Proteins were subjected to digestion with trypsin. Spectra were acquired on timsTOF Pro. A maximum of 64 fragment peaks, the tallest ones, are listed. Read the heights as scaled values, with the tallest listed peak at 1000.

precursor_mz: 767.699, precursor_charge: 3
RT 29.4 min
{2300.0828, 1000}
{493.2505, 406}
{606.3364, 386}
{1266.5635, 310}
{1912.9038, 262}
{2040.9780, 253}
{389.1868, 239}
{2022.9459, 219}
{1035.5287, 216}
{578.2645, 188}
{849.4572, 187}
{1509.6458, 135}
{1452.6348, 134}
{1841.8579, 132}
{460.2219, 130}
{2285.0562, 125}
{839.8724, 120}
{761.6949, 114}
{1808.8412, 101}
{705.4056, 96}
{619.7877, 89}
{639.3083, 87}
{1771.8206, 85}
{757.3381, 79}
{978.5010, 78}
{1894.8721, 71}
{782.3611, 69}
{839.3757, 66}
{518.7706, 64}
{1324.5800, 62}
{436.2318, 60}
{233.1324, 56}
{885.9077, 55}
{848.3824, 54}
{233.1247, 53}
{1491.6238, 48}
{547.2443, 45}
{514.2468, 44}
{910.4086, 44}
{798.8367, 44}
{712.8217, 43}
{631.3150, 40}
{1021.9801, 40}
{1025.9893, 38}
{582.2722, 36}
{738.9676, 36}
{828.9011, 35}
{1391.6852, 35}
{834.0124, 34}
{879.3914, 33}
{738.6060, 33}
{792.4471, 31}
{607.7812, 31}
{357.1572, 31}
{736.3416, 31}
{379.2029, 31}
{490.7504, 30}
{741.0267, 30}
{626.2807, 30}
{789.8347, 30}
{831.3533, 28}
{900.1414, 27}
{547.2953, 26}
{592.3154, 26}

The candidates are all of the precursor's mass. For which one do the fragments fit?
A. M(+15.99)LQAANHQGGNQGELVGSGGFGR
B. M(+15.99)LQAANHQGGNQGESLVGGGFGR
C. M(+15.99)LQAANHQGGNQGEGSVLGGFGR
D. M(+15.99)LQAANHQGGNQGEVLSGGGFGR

Option C.

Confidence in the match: firm
Explained peaks:
m/z 379.2029: y_3
m/z 436.2318: y_4
m/z 493.2505: y_5
m/z 606.3364: y_6
m/z 705.4056: y_7
m/z 792.4471: y_8
m/z 849.4572: y_9
m/z 978.5010: y_10
m/z 1035.5287: y_11
m/z 639.3083: y_13^2
m/z 1391.6852: y_15
m/z 828.9011: y_17^2
m/z 885.9077: y_18^2
m/z 1841.8579: y_19
m/z 1912.9038: y_20
m/z 2040.9780: y_21
m/z 389.1868: b_3
m/z 460.2219: b_4
m/z 782.3611: b_7
m/z 910.4086: b_8
m/z 1266.5635: b_12
m/z 1452.6348: b_14
m/z 1509.6458: b_15
m/z 798.8367: b_16^2
m/z 848.3824: b_17^2
m/z 1808.8412: b_18
m/z 1894.8721: y_20-18
m/z 2022.9459: y_21-18
m/z 1491.6238: b_15-18
m/z 789.8347: b_16-18^2
m/z 839.3757: b_17-18^2
m/z 839.8724: b_17-17^2
m/z 233.1324: a_2
m/z 761.6949: p-18^3